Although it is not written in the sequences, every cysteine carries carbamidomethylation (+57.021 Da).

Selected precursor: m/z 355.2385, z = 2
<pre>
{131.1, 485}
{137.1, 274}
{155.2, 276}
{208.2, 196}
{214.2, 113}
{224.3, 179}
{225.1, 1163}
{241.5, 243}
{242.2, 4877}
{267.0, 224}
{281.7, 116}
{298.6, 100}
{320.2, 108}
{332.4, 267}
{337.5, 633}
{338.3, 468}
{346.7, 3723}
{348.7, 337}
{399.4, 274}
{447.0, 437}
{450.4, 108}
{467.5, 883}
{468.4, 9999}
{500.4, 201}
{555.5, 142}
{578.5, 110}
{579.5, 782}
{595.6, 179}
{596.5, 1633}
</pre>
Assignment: ALGILSK[Label:13C(6)15N(2)]
Certainty: 65%
Neutral mass: 708.462 Da
Identified fragments: 137.1 (y(1)-H2O); 155.2 (y(1)); 225.1 (y(2)-NH3 or b(3)-NH3); 242.2 (y(2) or b(3)); 346.7 (precursor-H2O++); 468.4 (y(4))

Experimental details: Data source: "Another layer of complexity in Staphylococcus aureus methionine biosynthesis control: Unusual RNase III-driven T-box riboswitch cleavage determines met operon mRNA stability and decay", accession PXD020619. Organism of origin: Staphylococcus aureus subsp. aureus str. Newman. Cleavage enzyme: trypsin. Fragmentation was carried out by CID. Low-resolution MS/MS; allow 0.5 m/z on fragment masses.